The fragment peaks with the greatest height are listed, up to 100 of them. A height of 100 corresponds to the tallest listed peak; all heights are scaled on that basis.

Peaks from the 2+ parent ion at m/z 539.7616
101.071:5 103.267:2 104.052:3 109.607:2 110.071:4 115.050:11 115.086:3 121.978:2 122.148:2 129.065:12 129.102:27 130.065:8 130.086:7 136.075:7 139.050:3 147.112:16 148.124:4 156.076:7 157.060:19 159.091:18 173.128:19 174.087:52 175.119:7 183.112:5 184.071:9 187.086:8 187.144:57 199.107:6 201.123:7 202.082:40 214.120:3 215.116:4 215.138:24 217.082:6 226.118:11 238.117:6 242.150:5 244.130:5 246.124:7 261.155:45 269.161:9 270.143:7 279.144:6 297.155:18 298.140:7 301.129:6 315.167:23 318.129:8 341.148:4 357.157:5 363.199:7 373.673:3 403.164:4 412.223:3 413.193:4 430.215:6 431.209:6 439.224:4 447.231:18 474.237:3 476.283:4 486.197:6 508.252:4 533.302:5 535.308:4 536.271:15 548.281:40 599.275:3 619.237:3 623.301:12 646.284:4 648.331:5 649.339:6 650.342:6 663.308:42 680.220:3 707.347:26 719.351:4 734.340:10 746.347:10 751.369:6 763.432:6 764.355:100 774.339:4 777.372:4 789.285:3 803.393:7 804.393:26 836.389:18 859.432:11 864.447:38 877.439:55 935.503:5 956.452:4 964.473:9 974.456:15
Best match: NSLTDTWNK - 0.99
Modified residues: none
Chemical formula: C46H71N13O17
Explained intensity: 60%
Ion assignments: 147.112 is y1; 261.155 is y2; 447.231 is y3; 548.281 is y4; 663.308 is y5; 764.355 is y6; 877.439 is y7; 439.224 is y7 2+; 964.473 is y8; 202.082 is b2; 315.167 is b3; 129.102 is y1-H2O; 130.086 is y1-NH3; 244.130 is y2-NH3; 646.284 is y5-NH3; 746.347 is y6-H2O; 373.673 is y6-H2O 2+; 859.432 is y7-H2O; 184.071 is b2-H2O; 297.155 is b3-H2O; 298.140 is b3-NH3; 174.087 is a2; 173.128 is int(SL-CO); 183.112 is int(SL-H2O); 187.144 is int(LT-CO); 201.123 is int(SL); 215.138 is int(LT); 217.082 is int(TD); 301.129 is int(WN); 318.129 is int(TDT); 159.091 is imm W

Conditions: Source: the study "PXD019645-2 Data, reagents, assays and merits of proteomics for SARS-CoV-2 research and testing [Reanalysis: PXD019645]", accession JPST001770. Protease: trypsin. Acquired on Orbitrap Fusion Lumos.